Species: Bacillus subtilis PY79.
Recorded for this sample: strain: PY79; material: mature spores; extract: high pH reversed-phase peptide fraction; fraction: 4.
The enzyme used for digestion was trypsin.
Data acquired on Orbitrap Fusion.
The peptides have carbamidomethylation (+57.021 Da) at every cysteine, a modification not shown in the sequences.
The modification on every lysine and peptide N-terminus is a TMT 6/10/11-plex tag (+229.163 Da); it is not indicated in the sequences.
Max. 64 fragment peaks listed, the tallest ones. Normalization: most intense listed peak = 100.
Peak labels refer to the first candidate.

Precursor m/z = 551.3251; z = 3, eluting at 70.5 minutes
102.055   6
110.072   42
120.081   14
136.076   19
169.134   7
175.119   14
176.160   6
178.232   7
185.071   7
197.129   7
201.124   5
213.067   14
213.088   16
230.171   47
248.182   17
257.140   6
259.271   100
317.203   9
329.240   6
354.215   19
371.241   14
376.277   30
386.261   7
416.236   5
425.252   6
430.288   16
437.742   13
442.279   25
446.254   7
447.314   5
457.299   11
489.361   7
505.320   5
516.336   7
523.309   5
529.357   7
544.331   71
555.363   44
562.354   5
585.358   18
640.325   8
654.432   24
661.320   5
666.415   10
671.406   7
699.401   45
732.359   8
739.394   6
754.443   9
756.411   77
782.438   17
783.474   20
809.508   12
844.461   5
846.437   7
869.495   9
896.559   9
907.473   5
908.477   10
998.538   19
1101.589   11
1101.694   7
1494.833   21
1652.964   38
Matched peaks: 175.119 y1+ +R, 371.241 y3+ +PV, 442.279 y4+ +A, 555.363 y5+ +I, 654.432 y6+ +V, 783.474 y7+ +E, 896.559 y8+ +L, 317.203 b1+ +S, 430.288 b2+ +L, 544.331 b3+ +N, 756.411 b5+ +PD, 869.495 b6+ +L, 998.538 b7+ +E, 354.215 y3-NH3+, 425.252 y4-NH3+, 516.336 a3+, 102.055 immonium E, 230.171 tag ion
Interpretation: SLNPDLEVIAPVR - secure
Chemical formula: C71[13C]4H127N18[15N]O22 | Mass error: +1.6 ppm | Matched intensity: 41% | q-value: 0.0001 | Protein: Argininosuccinate synthase (argG, O34347) | Observed mass: 1650.953 Da